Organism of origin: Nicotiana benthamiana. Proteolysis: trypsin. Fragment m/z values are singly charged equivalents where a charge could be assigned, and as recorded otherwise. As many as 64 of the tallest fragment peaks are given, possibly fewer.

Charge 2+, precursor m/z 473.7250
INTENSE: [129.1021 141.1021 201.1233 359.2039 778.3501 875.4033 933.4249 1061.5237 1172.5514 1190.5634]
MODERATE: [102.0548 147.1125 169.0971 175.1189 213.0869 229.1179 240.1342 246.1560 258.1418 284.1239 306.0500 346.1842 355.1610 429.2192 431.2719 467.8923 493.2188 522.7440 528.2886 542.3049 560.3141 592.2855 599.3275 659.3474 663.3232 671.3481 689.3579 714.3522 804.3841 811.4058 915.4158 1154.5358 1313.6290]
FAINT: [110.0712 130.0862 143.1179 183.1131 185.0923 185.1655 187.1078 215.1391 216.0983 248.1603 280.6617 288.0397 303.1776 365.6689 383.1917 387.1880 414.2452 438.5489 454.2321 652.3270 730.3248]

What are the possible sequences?
  APDAVM[Oxidation]GNR (confidence 0.99)

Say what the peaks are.
141.1021 → a2
169.0971 → b2
175.1189 → y1
284.1239 → b3
346.1842 → y3
355.1610 → b4
383.1917 → PDAV internal
429.2192 → y4-CH4SO
454.2321 → b5
493.2188 → y4
528.2886 → y5-CH4SO
592.2855 → y5
599.3275 → y6-CH4SO
663.3232 → y6
714.3522 → y7-CH4SO
778.3501 → y7
811.4058 → y8-CH4SO
875.4033 → y8

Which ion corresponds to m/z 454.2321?
What appears at m/z 454.2321 is b5, namely the first 5 residues (APDAV), charge 1+.

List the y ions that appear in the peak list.
y1, y3, y4, y5, y6, y7 and y8.